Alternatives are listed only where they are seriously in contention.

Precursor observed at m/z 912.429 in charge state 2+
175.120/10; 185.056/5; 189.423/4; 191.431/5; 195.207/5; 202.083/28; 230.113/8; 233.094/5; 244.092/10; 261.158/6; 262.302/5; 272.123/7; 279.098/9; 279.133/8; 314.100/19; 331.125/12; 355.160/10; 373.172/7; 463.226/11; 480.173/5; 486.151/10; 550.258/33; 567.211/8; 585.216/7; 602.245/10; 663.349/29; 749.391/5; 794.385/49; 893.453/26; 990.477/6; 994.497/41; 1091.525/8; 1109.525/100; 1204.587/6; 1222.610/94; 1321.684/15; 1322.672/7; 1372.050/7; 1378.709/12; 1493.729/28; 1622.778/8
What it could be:
* SNEN[+0.9840]GVIDTVMLSSNSR, 0.99
Modified residues: deamidation on N4; Molecular formula: C72H122N22O31S; Precursor neutral mass: 1822.843 Da
Ion assignments: y10 = 1109.525; y11 = 1222.610; y7 = 794.385; y9 = 994.497; y5 = 550.258; y6 = 663.349; y14 = 1493.729; b2 = 202.083; y8 = 893.453; b3-17 = 314.100; y12 = 1321.684; y13 = 1378.709; b3 = 331.125; y4 = 463.226; b6 = 602.245; internal-NE = 244.092; y1 = 175.120; b5-17 = 486.151; y15 = 1622.778; y10-18 = 1091.525; internal-N[+0.9840]GV = 272.123; b6-17 = 585.216; y11-18 = 1204.587; b2-17 = 185.056

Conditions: The sample: organism: Plasmodium falciparum; strain: NF54; extract: streptavidin pull-down of biotinylated proteins; method: nanoLC-MS/MS Orbitrap Exploris 480 DDA positive mode. Digest: trypsin. Note that fragmentation was by HCD.